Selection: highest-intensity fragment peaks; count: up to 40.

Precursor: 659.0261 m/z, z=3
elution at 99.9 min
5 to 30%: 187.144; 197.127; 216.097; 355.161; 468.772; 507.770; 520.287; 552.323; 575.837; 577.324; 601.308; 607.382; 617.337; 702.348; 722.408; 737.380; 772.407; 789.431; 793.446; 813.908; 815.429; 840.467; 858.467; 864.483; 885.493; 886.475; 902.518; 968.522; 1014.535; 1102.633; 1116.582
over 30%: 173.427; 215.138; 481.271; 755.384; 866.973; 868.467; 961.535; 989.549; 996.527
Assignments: 607.382 y5, 722.408 y6, 793.446 y7, 864.483 y8, 961.535 y9, 481.271 y9^2, 866.973 y16^2, 886.475 b8, 1014.535 b9, 507.770 b9^2, 858.467 y16-NH3^2, 601.308 b5-H2O, 755.384 b7-H2O, 868.467 b8-H2O, 996.527 b9-H2O, 215.138 a2, 355.161 internal PAAD
Matches:
1. ELGYRPGLQPAADYIAIK (confidence 0.90)
Monoisotopic mass: 1974.0575 Da; Cleavages seen: 7 of 17; Measured neutral mass: 1974.056 Da; Order not shown by the fragments: E1-L2, G3-L8, Y14-K18

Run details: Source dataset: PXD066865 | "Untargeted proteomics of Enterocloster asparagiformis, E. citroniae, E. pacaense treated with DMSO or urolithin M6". Recorded for this sample: material: cell lysate; treatment: vehicle (DMSO); time: 4 h. Enzyme used for proteolysis: trypsin. Instrument: Orbitrap Fusion.